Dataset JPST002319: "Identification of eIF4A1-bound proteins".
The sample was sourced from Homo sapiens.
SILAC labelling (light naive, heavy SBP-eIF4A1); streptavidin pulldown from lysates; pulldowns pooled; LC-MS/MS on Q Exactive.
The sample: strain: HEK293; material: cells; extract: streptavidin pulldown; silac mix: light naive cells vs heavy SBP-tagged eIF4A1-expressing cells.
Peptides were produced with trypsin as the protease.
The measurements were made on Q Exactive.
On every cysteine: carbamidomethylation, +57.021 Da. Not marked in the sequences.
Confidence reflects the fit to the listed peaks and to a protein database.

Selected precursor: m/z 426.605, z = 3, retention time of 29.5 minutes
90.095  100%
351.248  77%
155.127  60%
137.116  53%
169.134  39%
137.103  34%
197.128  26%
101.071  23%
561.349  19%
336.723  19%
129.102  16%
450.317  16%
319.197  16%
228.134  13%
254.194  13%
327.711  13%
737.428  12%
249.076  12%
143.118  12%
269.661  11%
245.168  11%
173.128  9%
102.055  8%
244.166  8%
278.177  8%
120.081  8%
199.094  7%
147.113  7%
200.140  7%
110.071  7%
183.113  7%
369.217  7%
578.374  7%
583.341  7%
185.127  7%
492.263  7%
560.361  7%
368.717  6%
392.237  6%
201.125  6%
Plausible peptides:
  K[Label:13C(6)15N(2)]K[Label:13C(6)15N(2)]EQAVQVPVK[Label:13C(6)15N(2)], near certain
PTMs: a heavy SILAC label on K1, a heavy SILAC label on K2 and a heavy SILAC label on K11; Chemical formula: C38[13C]18H100N10[15N]6O16; Monoisotopic mass: 1276.7929 Da; Share of listed intensity explained: 38%; Cleavages seen: 6 of 10; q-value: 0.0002; Source protein: Protein PRRC2B (PRRC2B, Q5JSZ5); Taxon: Homo sapiens; Residues whose order the peaks leave open: E3-V6
Explained peaks: {"101.071": "imm. Q", "102.055": "imm. E", "137.116": "b2 2+", "155.127": "y1", "254.194": "y2", "351.248": "y3", "450.317": "y4", "561.349": "y5-NH3", "578.374": "y5"}